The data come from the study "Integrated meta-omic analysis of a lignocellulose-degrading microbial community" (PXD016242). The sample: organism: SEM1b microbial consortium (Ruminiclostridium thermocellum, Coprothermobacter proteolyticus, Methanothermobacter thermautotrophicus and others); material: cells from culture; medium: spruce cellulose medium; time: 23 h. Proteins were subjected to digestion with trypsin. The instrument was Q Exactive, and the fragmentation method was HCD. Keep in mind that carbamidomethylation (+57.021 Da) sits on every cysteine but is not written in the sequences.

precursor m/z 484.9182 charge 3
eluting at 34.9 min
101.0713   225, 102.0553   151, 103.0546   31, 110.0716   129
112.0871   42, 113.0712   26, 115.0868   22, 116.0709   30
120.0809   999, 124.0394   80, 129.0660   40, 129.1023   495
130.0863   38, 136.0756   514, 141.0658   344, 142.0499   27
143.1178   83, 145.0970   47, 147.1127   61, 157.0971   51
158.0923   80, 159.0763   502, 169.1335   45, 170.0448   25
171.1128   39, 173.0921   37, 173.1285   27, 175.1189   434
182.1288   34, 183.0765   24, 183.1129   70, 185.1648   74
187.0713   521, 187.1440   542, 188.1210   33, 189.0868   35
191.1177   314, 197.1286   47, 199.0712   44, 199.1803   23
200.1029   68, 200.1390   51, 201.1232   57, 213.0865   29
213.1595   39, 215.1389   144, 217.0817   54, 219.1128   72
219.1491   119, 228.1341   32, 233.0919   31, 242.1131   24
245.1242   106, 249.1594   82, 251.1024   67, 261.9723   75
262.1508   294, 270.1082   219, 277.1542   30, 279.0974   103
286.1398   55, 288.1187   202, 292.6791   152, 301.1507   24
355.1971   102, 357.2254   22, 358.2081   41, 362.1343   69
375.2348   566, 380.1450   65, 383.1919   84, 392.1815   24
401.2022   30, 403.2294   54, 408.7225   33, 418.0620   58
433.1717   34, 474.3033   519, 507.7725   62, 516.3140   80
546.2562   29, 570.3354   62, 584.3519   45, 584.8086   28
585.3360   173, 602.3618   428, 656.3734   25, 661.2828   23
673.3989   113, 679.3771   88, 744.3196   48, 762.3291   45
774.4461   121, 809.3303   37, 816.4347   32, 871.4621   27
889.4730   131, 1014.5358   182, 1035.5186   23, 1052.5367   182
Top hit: GETIYDTAQVLSR
Estimated probability: 0.99
Calculated monoisotopic mass: 1451.7256 Da | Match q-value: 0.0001 | Measured neutral mass: 1451.733 Da | Stretches of unproven order: G1-E2
Peaks accounted for: 175.12: y1, 262.15: y2, 375.23: y3, 188.12: y3 2+, 474.30: y4, 602.36: y5, 673.40: y6, 774.45: y7, 889.47: y8, 1052.54: y9, 187.07: b2, 288.12: b3, 401.20: b4, 158.09: y1-NH3, 245.12: y2-NH3, 357.23: y3-H2O, 358.21: y3-NH3, 584.35: y5-H2O, 585.34: y5-NH3, 292.68: y5-H2O 2+, 656.37: y6-NH3, 871.46: y8-H2O, 1035.52: y9-NH3, 270.11: b3-H2O, 383.19: b4-H2O, 546.26: b5-H2O, 661.28: b6-H2O, 762.33: b7-H2O, 159.08: a2, 145.10: internal TA-CO, 173.09: internal TA, 173.13: internal LS-CO, 183.11: internal LS-H2O, 185.16: internal VL-CO, 187.14: internal TI-CO, 189.09: internal DT-CO, 197.13: internal TI-H2O, 199.07: internal DT-H2O, 200.10: internal AQ, 200.14: internal QV-CO, 201.12: internal LS, 213.16: internal VL, 215.14: internal TI, 217.08: internal DT, 228.13: internal QV, 249.16: internal IY-CO, 251.10: internal YD-CO, 277.15: internal IY, 279.10: internal YD, 301.15: internal TAQ, 362.13: internal YDT-H2O, 380.15: internal YDT, 392.18: internal IYD, 101.07: imm. Q, 102.06: imm. E, 112.09: imm. R-NH3, 136.08: imm. Y